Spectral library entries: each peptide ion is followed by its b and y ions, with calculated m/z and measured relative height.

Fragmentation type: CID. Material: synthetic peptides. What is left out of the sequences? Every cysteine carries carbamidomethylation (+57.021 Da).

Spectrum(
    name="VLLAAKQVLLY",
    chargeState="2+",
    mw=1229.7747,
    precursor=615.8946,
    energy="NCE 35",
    mz=[182.081, 213.160, 295.165, 326.244, 362.739, 382.239, 397.281, 408.249, 412.274, 453.276, 468.816, 507.318, 509.818, 525.358, 566.360, 596.413, 635.376, 724.472, 763.471, 823.540, 834.508, 905.545, 936.624, 1018.630, 1049.708, 1131.714],
    intensity=[25, 37, 195, 52, 2, 1, 35, 73, 46, 2, 461, 16, 71, 1000, 7, 19, 16, 78, 53, 211, 69, 59, 581, 57, 117, 1],
    ion=["y1", "b2", "y2", "b3", "b7²⁺", "y6²⁺", "b4", "y3", "b8²⁺", "y8²⁺", "b9²⁺", "y4", "y9²⁺", "b10²⁺", "y10²⁺", "b6", "y5", "b7", "y6", "b8", "y7", "y8", "b9", "y9", "b10", "y10"]
)

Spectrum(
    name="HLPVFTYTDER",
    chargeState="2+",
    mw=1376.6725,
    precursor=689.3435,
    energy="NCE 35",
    mz=[251.150, 304.162, 348.197, 348.203, 419.188, 429.729, 447.271, 466.211, 520.236, 564.272, 594.340, 602.288, 620.814, 683.299, 695.388, 784.347, 858.451, 931.416, 959.499, 1030.484, 1074.526, 1127.537, 1203.568, 1240.621],
    intensity=[243, 61, 1, 1, 2, 1, 6, 1, 3, 33, 9, 1, 41, 5, 1, 14, 5, 25, 3, 7, 109, 1000, 8, 17],
    ion=["b2", "y2", "b6²⁺", "b3", "y3", "b7²⁺", "b4", "y7²⁺", "y4", "y9²⁺", "b5", "b10²⁺", "y10²⁺", "y5", "b6", "y6", "b7", "y7", "b8", "y8", "b9", "y9", "b10", "y10"]
)

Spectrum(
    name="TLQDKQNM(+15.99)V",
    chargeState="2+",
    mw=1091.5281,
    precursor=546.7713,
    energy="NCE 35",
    mz=[215.139, 265.122, 293.663, 318.163, 343.198, 379.165, 414.714, 439.705, 458.225, 488.232, 496.247, 507.223, 586.320, 635.318, 714.378, 750.345, 828.421, 878.404, 975.456, 991.488],
    intensity=[203, 78, 1, 1, 57, 75, 29, 1000, 82, 392, 71, 106, 49, 92, 100, 393, 108, 623, 13, 2],
    ion=["b2", "y2", "b5²⁺", "y5²⁺", "b3", "y3", "b7²⁺", "y7²⁺", "b4", "b8²⁺", "y8²⁺", "y4", "b5", "y5", "b6", "y6", "b7", "y7", "b8", "y8"]
)

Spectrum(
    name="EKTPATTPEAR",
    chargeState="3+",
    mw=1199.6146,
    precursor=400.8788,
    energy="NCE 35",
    mz=[175.119, 236.629, 246.156, 264.145, 287.153, 314.669, 337.677, 359.193, 365.193, 373.196, 375.199, 413.719, 421.722, 456.245, 472.246, 472.251, 478.240, 513.759, 527.282, 573.299, 628.330, 674.347, 729.378],
    intensity=[37, 638, 34, 1, 148, 21, 25, 2, 311, 7, 37, 6, 9, 3, 1000, 1000, 24, 90, 19, 59, 25, 15, 78],
    ion=["y1", "y4²⁺", "y2", "b5²⁺", "y5²⁺", "b6²⁺", "y6²⁺", "b3", "b7²⁺", "y7²⁺", "y3", "b8²⁺", "y8²⁺", "b4", "y9²⁺", "y4", "b9²⁺", "b10²⁺", "b5", "y5", "b6", "y6", "b7"]
)

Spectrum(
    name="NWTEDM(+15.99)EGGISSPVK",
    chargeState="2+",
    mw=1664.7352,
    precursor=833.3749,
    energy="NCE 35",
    mz=[246.181, 301.130, 343.234, 344.205, 402.177, 430.266, 437.237, 517.298, 531.220, 568.269, 630.382, 632.790, 646.247, 683.314, 687.404, 744.425, 776.353, 793.282, 873.468, 922.325, 979.346, 1020.503, 1036.368, 1135.530, 1149.452, 1236.484, 1264.573, 1323.516, 1365.620, 1420.568, 1519.637],
    intensity=[23, 268, 295, 59, 77, 413, 6, 642, 129, 51, 225, 13, 160, 132, 165, 441, 247, 152, 236, 147, 51, 355, 46, 485, 271, 221, 501, 188, 1000, 15, 138],
    ion=["y2", "b2", "y3", "y7²⁺", "b3", "y4", "y9²⁺", "y5", "b4", "y11²⁺", "y6", "y12²⁺", "b5", "y13²⁺", "y7", "y8", "y14²⁺", "b6", "y9", "b7", "b8", "y10", "b9", "y11", "b10", "b11", "y12", "b12", "y13", "b13", "b14"]
)

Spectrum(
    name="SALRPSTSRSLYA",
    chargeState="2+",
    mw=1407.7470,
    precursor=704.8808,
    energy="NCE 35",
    mz=[253.118, 272.160, 306.677, 357.201, 366.202, 399.211, 428.262, 442.727, 453.234, 478.767, 491.254, 522.283, 525.314, 569.304, 578.825, 609.336, 612.346, 625.846, 660.357, 661.365, 696.367, 713.394, 797.415, 800.426, 884.447, 956.527, 981.500, 1043.559, 1137.601, 1156.643, 1250.685, 1319.707],
    intensity=[111, 35, 2, 12, 8, 16, 258, 12, 11, 203, 67, 121, 28, 70, 104, 43, 34, 83, 618, 158, 375, 29, 41, 43, 41, 21, 1000, 4, 3, 11, 1, 1],
    ion=["y2", "b3", "b6²⁺", "b7²⁺", "y3", "y7²⁺", "b4", "y8²⁺", "y4", "b9²⁺", "y9²⁺", "b10²⁺", "b5", "y10²⁺", "b11²⁺", "y5", "b6", "y11²⁺", "b12²⁺", "y12²⁺", "y6", "b7", "y7", "b8", "y8", "b9", "y9", "b10", "y10", "b11", "y11", "b12"]
)

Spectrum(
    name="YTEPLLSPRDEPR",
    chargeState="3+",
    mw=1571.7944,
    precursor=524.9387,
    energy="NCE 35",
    mz=[175.119, 201.111, 265.118, 272.172, 385.201, 394.161, 401.214, 428.717, 485.259, 491.214, 516.241, 529.287, 586.801, 590.328, 604.298, 651.322, 654.849, 672.342, 705.373, 717.382, 769.395, 804.414],
    intensity=[7, 1, 107, 91, 15, 67, 10, 120, 28, 1, 10, 1, 6, 1000, 4, 88, 522, 1, 192, 15, 1, 3],
    ion=["y1", "y3²⁺", "b2", "y2", "y6²⁺", "b3", "y3", "y7²⁺", "y8²⁺", "b4", "y4", "b9²⁺", "b10²⁺", "y10²⁺", "b5", "b11²⁺", "y11²⁺", "y5", "y12²⁺", "b6", "y6", "b7"]
)

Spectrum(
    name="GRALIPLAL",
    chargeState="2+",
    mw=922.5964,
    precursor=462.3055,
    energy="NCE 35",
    mz=[132.102, 203.139, 214.130, 285.167, 304.698, 316.223, 361.240, 396.758, 398.251, 413.276, 433.795, 511.335, 526.360, 608.388, 639.444, 710.481, 721.472, 792.509],
    intensity=[6, 60, 1, 1, 3, 2, 20, 1000, 22, 397, 1, 397, 13, 3, 1, 1, 141, 118],
    ion=["y1", "y2", "b2", "b3", "b6²⁺", "y3", "b7²⁺", "b8²⁺", "b4", "y4", "y8²⁺", "b5", "y5", "b6", "y6", "y7", "b7", "b8"]
)

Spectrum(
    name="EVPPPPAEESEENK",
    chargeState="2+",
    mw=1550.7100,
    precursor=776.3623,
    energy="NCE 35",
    mz=[229.118, 261.156, 326.171, 390.198, 423.224, 468.201, 519.241, 520.277, 565.254, 606.273, 613.780, 662.307, 688.366, 735.316, 817.409, 864.358, 935.395, 946.452, 1032.448, 1033.484, 1129.501, 1162.526, 1226.554, 1291.569, 1323.606],
    intensity=[1, 1, 1, 1, 1, 1, 1, 1, 6, 2, 2, 1000, 1, 2, 1, 1, 1, 1, 3, 1, 7, 1, 13, 1, 7],
    ion=["b2", "y2", "b3", "y3", "b4", "y8²⁺", "y4", "b5", "y10²⁺", "y5", "y11²⁺", "y12²⁺", "b7", "y6", "b8", "y7", "y8", "b9", "y9", "b10", "y10", "b11", "y11", "b12", "y12"]
)

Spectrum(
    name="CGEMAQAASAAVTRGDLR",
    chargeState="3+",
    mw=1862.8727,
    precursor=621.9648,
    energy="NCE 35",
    mz=[175.119, 202.119, 218.059, 288.203, 347.102, 359.204, 403.230, 408.738, 444.257, 460.251, 478.142, 479.775, 523.291, 549.180, 558.810, 594.328, 658.357, 677.238, 693.876, 702.822, 717.400, 731.332, 748.275, 759.396, 788.846, 816.469, 819.312, 823.918, 845.388, 852.428, 887.506, 906.344, 958.543, 977.382, 1048.419, 1116.612, 1147.487, 1248.535, 1689.768],
    intensity=[2, 4, 66, 674, 411, 13, 7, 21, 19, 51, 100, 32, 112, 88, 161, 469, 417, 55, 963, 20, 12, 40, 44, 1000, 491, 5, 63, 433, 9, 157, 13, 11, 8, 13, 14, 3, 12, 3, 1],
    ion=["y1", "y3²⁺", "b2", "y2", "b3", "y6²⁺", "y3", "y7²⁺", "y8²⁺", "y4", "b4", "y9²⁺", "y10²⁺", "b5", "y11²⁺", "y12²⁺", "y13²⁺", "b6", "y14²⁺", "b14²⁺", "y6", "b15²⁺", "b7", "y15²⁺", "b16²⁺", "y7", "b8", "y16²⁺", "b17²⁺", "y17²⁺", "y8", "b9", "y9", "b10", "b11", "y11", "b12", "b13", "b17"]
)